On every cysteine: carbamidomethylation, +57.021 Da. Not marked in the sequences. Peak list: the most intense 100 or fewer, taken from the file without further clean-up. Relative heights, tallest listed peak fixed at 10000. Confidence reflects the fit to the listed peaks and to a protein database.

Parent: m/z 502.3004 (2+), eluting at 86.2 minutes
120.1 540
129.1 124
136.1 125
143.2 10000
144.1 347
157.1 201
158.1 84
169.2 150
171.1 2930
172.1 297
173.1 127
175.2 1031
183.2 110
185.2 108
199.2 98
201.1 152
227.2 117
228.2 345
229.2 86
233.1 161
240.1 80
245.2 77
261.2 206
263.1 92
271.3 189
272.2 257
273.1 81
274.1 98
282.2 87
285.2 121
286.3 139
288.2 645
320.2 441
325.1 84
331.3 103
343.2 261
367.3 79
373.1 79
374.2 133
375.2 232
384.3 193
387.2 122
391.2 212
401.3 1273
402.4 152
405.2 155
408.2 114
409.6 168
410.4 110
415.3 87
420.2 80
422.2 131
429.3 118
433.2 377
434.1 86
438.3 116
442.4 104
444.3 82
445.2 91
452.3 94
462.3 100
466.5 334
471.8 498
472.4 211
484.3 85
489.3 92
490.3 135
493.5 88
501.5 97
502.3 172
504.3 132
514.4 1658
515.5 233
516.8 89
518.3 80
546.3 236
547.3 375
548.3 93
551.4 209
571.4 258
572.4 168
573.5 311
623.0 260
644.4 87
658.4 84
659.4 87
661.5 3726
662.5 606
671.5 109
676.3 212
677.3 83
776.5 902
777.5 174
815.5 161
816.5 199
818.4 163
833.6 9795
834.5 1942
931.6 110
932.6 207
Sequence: AVGDFLILR, almost certain, 99%
Chemical formula: C47H78N12O12 | Theoretical neutral mass: 1002.5862 Da | Precursor mass error: +0.0 ppm | Bond coverage: 8 of 8 | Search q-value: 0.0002 | Measured neutral mass: 1002.586 Da | Order not fixed by the main ion series: none
Annotated peaks: 175.2 y1 +R, 288.2 y2 +L, 401.3 y3 +I, 514.4 y4 +L, 661.5 y5 +F, 776.5 y6 +D, 833.6 y7 +G, 932.6 y8 +V, 171.1 b2 +AV, 228.2 b3 +G, 343.2 b4 +D, 157.1 y1-18, 472.4 b5-18, 143.2 a2, 120.1 Imm-F, 402.4 y3 iso1, 515.5 y4 iso1, 662.5 y5 iso1, 777.5 y6 iso1, 834.5 y7 iso1

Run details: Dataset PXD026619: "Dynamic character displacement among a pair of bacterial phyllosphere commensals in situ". Organisms in this study: Rhizobium sp. Leaf68 and Sphingomonas sp. Leaf257. Protein cleavage by trypsin. Acquisition details: instrument Orbitrap Fusion, fragmentation HCD. Fragment tolerance: 0.5 m/z.